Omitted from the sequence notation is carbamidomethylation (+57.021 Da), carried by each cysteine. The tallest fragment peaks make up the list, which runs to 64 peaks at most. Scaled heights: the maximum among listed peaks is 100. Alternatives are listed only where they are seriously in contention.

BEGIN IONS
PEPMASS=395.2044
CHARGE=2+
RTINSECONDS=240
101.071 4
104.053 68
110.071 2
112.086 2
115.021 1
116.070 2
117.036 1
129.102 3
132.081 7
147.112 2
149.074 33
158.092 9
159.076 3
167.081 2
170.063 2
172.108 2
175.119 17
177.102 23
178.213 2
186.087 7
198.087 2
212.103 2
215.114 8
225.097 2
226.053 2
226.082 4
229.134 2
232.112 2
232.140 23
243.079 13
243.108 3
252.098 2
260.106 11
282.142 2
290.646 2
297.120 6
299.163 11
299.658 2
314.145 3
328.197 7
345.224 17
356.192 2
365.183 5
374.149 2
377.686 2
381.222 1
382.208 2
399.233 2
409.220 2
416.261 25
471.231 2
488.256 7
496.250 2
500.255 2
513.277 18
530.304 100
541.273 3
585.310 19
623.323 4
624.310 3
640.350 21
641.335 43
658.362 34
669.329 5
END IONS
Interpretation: MQNALGR
Conf.: 99%
Mods: none
Molecular formula: C31H56N12O10S
Mass error: -2.6 ppm
Cleavages seen: 6 of 6
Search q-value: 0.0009
Observed mass: 788.394 Da
Annotation:
y5: 530.304
imm(M): 104.053
y6-NH3: 641.335
y6: 658.362
y4: 416.261
y2: 232.140
y5-NH3: 513.277
y3: 345.224
y1: 175.119
b2-NH3: 243.079
b2: 260.106
y1-NH3: 158.092
y2-NH3: 215.114
internal NA: 186.087
y3-NH3: 328.197
imm(Q): 101.071
internal QNA: 314.145
internal QN: 243.108
imm(R-NH3): 112.086
b3: 374.149
y4-NH3: 399.233
a2: 232.112
internal NALG: 356.192

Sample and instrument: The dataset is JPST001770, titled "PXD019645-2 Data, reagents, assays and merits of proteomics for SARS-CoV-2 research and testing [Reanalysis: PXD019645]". Cleaved with trypsin. Acquisition was done on Orbitrap Fusion Lumos.